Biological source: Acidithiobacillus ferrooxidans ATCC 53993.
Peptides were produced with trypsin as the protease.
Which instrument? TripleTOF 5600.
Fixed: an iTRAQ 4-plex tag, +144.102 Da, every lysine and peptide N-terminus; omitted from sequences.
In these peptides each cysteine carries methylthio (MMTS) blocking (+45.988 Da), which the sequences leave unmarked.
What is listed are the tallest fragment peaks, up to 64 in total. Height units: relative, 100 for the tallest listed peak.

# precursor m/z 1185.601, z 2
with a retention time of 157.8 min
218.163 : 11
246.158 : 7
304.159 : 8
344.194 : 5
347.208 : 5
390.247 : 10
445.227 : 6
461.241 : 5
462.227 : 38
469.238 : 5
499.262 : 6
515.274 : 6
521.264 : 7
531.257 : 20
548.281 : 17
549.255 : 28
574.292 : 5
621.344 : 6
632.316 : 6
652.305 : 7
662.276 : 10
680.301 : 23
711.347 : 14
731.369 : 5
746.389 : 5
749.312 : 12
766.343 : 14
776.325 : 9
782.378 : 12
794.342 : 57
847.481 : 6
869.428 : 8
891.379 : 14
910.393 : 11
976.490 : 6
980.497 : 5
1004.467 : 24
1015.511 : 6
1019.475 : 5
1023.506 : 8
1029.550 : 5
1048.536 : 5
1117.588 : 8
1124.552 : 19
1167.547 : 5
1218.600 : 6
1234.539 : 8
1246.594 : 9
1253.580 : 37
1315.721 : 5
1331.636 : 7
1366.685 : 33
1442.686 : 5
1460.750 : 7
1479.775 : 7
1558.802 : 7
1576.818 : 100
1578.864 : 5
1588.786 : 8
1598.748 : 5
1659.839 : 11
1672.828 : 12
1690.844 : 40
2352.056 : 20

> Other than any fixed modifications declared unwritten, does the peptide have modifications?
No, none.

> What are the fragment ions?
304.159 → y2
548.281 → y4
711.347 → y5
782.378 → y6
1023.506 → y8
1124.552 → y9
1366.685 → y11
1479.775 → y12
1576.818 → y13
1690.844 → y14
246.158 → b1
347.208 → b2
462.227 → b3
549.255 → b4
680.301 → b5
794.342 → b6
891.379 → b7
1004.467 → b8
1117.588 → b9
1246.594 → b10
1460.750 → b12
1588.786 → b13
1659.839 → b14
1558.802 → y13-H2O
1672.828 → y14-H2O
531.257 → b4-H2O
662.276 → b5-H2O
776.325 → b6-H2O
218.163 → a1
521.264 → a4
652.305 → a5
766.343 → a6
1218.600 → a10

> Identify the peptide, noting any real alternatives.
TTDSMNPLLETLQAYPFER (fairly confident)

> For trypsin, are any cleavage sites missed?
No site was missed.

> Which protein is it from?
Aminotransferase, classes I and II (AFE_1821, B7JBS7), residues 2 to 20.

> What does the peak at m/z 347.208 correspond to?
For m/z 347.208, the assignment is b2: the first 2 residues (TT), charge 1+.